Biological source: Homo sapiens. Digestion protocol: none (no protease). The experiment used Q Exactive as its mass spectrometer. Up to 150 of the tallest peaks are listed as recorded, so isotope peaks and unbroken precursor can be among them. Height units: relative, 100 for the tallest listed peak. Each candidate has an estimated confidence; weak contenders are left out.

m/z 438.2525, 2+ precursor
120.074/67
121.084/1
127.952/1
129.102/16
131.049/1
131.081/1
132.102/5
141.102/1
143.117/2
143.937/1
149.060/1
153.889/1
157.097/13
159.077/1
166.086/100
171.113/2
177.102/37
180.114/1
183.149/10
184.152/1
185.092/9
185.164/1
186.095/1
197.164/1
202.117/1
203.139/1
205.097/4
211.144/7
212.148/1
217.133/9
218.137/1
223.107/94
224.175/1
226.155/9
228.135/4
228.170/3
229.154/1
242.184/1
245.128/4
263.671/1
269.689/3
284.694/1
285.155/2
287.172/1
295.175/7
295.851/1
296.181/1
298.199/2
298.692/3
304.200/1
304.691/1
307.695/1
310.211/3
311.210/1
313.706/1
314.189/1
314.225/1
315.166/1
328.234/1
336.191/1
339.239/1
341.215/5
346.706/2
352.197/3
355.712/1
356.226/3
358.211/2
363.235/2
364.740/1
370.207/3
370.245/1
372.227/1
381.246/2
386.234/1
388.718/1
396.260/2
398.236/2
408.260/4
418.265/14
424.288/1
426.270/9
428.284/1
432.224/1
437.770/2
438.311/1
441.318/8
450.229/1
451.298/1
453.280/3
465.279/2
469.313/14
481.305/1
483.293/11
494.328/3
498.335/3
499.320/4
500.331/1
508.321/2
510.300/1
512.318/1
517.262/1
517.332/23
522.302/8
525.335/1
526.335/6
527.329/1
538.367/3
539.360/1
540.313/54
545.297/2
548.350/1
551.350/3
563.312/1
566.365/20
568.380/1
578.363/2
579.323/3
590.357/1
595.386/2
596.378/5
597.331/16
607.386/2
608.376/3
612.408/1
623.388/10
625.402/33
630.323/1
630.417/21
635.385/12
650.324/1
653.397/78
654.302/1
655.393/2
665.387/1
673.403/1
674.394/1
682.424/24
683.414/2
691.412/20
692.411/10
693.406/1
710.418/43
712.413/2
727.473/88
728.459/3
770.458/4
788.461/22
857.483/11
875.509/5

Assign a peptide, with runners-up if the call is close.
SPKLGGIGF
Reliability: 0.99

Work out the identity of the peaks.
143.117	LG-CO internal
157.097	a2
166.086	y1
171.113	LG internal
185.092	b2
186.095	b2 13C
205.097	y2-H2O
223.107	y2
226.155	PK internal
228.135	LGG internal
242.184	KL internal
285.155	GGIG internal
295.175	b3-H2O
296.181	b3-H2O 13C
336.191	y3
339.239	PKL internal
341.215	LGGI internal
346.706	b8-H2O²⁺
355.712	b8²⁺
356.226	KLGG internal
396.260	PKLG internal
408.260	b4-H2O
426.270	b4
450.229	y5
453.280	PKLGG internal
465.279	b5-H2O
483.293	b5
512.318	a6
522.302	b6-H2O
540.313	b6
566.365	PKLGGI internal
625.402	a7
635.385	b7-H2O
653.397	b7
682.424	a8
691.412	y7
692.411	y7 13C
710.418	b8
788.461	y8